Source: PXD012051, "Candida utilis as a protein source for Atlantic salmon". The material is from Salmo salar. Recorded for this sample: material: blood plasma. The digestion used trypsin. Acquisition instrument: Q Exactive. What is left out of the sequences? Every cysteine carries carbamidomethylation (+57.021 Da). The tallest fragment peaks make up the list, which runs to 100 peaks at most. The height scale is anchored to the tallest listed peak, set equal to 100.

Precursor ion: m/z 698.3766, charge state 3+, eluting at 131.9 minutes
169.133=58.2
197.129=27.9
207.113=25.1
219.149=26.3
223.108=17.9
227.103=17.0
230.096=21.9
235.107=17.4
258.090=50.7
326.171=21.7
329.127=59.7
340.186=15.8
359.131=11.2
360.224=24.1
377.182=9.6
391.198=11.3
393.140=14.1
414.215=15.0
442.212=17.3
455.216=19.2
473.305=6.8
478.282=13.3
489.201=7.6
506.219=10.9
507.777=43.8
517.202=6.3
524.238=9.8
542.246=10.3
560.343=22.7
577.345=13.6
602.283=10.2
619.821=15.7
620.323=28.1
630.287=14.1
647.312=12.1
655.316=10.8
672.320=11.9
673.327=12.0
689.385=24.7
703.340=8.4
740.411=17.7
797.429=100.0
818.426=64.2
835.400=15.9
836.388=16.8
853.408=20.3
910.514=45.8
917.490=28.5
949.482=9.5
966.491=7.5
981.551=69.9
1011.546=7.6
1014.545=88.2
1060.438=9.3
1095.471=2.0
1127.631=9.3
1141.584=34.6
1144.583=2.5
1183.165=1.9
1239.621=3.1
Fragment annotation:
* 360.224 = y3 +NVK
* 473.305 = y4 +I
* 560.343 = y5 +S
* 689.385 = y6 +E
* 818.426 = y7 +E
* 917.490 = y8 +V
* 1014.545 = y9 +P
* 507.777 = y9++
* 1127.631 = y10 +L
* 853.408 = b7
* 966.491 = b8 +L
* 835.400 = b7-H2O
* 836.388 = b7-NH3
* 219.149 = a2
* 326.171 = int. PVE
* 391.198 = int. NYL
* 393.140 = int. DNY
* 455.216 = int. PVEE
* 542.246 = int. PVEES
Peptide: VFTLDNYLLPVEESINVK (prob. 99%)
PTMs: none; Backbone bonds with an ion: 9 of 17; Neutral mass: 2092.108 Da; Stretches of unproven order: V1-Y7, N16-K18